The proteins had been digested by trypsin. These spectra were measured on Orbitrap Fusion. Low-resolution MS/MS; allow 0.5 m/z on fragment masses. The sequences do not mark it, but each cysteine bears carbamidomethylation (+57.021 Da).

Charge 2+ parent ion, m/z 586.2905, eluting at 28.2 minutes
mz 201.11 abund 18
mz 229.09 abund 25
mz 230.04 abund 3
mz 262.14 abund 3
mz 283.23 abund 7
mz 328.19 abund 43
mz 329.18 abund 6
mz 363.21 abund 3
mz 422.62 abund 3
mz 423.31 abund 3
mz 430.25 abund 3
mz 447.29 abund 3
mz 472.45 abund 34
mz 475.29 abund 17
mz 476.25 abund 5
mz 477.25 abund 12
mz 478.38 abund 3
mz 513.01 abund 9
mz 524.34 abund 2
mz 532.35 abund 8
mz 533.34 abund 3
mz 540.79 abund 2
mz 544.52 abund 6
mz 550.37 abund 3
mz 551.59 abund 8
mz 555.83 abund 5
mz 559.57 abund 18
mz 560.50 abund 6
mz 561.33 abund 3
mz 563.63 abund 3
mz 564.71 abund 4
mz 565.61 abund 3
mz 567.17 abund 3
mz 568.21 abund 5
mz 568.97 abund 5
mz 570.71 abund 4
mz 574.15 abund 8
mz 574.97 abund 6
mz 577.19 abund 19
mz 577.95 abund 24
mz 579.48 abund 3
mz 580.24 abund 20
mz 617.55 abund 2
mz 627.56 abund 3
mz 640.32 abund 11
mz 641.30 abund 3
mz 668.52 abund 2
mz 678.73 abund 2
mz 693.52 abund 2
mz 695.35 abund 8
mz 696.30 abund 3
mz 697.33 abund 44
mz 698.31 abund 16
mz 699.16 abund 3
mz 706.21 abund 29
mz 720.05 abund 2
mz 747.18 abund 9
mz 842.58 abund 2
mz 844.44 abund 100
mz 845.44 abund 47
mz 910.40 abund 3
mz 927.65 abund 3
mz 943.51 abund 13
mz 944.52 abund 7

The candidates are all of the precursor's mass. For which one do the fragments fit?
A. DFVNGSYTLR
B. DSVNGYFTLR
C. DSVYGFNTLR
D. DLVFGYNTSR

Answer: D

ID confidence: 99%
Ion assignments: 262.14 = y2 +SR, 363.21 = y3 +T, 477.25 = y4 +N, 640.32 = y5 +Y, 697.33 = y6 +G, 844.44 = y7 +F, 943.51 = y8 +V, 472.45 = y8²⁺, 229.09 = b2 +DL, 328.19 = b3 +V, 475.29 = b4 +F, 532.35 = b5 +G, 695.35 = b6 +Y, 910.40 = b8 +NT, 201.11 = a2, 447.29 = a4, 577.19 = precursor-H2O²⁺, 476.25 = b4+i, 478.38 = y4+i, 533.34 = b5+i, 641.30 = y5+i, 696.30 = b6+i, 698.31 = y6+i, 845.44 = y7+i, 944.52 = y8+i